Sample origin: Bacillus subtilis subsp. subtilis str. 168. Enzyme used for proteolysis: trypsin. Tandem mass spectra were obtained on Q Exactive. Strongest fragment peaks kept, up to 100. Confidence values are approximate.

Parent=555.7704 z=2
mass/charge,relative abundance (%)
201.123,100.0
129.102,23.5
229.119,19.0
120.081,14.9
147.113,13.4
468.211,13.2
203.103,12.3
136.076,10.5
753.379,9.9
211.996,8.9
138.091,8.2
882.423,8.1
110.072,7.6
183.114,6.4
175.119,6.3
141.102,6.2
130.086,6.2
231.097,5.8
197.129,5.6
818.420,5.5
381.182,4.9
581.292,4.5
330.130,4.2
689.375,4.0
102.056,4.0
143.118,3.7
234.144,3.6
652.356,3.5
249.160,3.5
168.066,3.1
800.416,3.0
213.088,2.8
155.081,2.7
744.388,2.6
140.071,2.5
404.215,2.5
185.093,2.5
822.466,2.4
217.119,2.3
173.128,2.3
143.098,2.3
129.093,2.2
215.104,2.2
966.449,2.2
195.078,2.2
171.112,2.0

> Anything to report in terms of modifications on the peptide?
Yes, the following: oxidation on M8.

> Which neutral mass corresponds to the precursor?
With 1.00728 as the proton mass, (m/z − 1.00728) × 2 = 1109.526 Da.

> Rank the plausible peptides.
1. DIETALSM(ox)SK, probability 0.99

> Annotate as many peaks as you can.
201.123 -> a2, 129.102 -> y1-H2O, 229.119 -> b2, 147.113 -> y1, 468.211 -> y4, 203.103 -> internal-ET-CO, 753.379 -> y7, 882.423 -> y8, 130.086 -> y1-NH3, 231.097 -> internal-ET, 818.420 -> y8-CH4SO, 381.182 -> y3, 581.292 -> y5, 102.056 -> immonium E, 234.144 -> y2, 213.088 -> internal-ET-H2O, 404.215 -> y4-CH4SO, 217.119 -> y2-NH3

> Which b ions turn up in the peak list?
b2.

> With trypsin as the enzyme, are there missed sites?
No missed cleavages.

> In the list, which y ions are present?
y1, y2, y3, y4, y5, y7 and y8.